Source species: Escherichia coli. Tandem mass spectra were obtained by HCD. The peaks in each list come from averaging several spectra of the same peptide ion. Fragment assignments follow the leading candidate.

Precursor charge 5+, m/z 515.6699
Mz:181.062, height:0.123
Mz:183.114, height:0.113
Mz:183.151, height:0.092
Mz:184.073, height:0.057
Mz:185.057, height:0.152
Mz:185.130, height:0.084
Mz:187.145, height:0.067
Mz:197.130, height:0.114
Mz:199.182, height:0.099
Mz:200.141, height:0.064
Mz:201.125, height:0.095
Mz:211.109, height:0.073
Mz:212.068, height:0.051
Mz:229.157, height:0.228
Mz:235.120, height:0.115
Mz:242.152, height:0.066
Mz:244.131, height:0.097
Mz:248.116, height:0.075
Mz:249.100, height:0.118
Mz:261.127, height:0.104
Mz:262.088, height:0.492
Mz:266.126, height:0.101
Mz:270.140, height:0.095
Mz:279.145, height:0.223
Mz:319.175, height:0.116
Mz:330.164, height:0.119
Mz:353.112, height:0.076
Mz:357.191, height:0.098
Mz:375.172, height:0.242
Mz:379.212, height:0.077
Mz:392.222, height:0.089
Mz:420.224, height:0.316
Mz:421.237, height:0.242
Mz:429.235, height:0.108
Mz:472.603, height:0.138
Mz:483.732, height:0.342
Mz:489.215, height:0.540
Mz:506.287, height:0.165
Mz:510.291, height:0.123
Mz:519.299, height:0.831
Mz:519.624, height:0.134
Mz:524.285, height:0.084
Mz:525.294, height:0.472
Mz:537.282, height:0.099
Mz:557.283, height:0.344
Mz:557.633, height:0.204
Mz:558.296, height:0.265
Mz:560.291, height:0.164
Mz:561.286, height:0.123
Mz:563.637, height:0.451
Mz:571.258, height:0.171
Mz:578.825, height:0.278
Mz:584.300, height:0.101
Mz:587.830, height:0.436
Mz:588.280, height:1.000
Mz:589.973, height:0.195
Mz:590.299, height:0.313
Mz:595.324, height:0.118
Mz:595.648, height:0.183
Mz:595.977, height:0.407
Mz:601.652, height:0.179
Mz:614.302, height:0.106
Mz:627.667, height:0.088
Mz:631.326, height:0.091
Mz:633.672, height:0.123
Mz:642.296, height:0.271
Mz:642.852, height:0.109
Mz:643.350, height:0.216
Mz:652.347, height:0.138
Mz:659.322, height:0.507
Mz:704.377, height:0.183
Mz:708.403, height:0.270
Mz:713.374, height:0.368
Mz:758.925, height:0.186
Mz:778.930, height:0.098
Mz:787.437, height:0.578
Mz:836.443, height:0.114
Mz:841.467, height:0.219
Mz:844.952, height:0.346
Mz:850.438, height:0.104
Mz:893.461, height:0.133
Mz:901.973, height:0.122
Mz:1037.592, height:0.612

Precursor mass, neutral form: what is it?
2573.313 Da, from (m/z − 1.00728) × 5.

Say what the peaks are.
y_3 (319.18), y_4 (420.22), y_5 (557.28), y_5 2+ (279.15), y_7 (713.37), y_7 2+ (357.19), y_8 (841.47), y_8 2+ (421.24), y_10 (1037.59), y_10 2+ (519.30), y_11 2+ (587.83), y_11 3+ (392.22), y_13 2+ (708.40), y_13 3+ (472.60), y_14 2+ (758.93), y_14 3+ (506.29), y_15 2+ (787.44), y_15 3+ (525.29), y_16 2+ (844.95), y_16 3+ (563.64), y_17 2+ (901.97), y_17 3+ (601.65), b_2 (262.09), b_3 (375.17), b_4 (489.22), b_5 (588.28), b_6 (659.32), y_5-H2O 2+ (270.14), y_10-H2O 2+ (510.29), y_11-H2O 2+ (578.83), y_12-H2O 2+ (642.85), y_12-NH3 2+ (643.35), y_15-NH3 2+ (778.93), y_16-NH3 2+ (836.44), y_17-NH3 2+ (893.46), b_5-CH4SO (524.29), b_5-NH3 (571.26), b_6-CH4SO (595.32), b_6-NH3 (642.30), a_5 (560.29), a_6 (631.33), int(AL) (185.13), int(PV) (197.13), int(HP) (235.12), int(LQ) (242.15), int(M[Oxidation]I) (261.13), int(QH) (266.13), int(LQH) (379.21), y_5 isotope (558.30), a_5 isotope (561.29)

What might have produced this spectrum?
NM[Oxidation]INVALNN[Deamidated]GTLQHPVKGVHTGSR (0.95)

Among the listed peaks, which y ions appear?
y3, y4, y5, y7, y8, y10, y11, y13, y14, y15, y16 and y17.

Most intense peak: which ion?
m/z: 588.280 | Ion: b_5 | Description: the first 5 residues (NMINV), charge 1+

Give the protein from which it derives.
Small ribosomal subunit protein uS5 (rpsE, P0A7W1), residues 70 to 93.

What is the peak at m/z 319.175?
Ion: y_3. m/z: 319.175. Corresponds to the last 3 residues (GSR), charge 1+.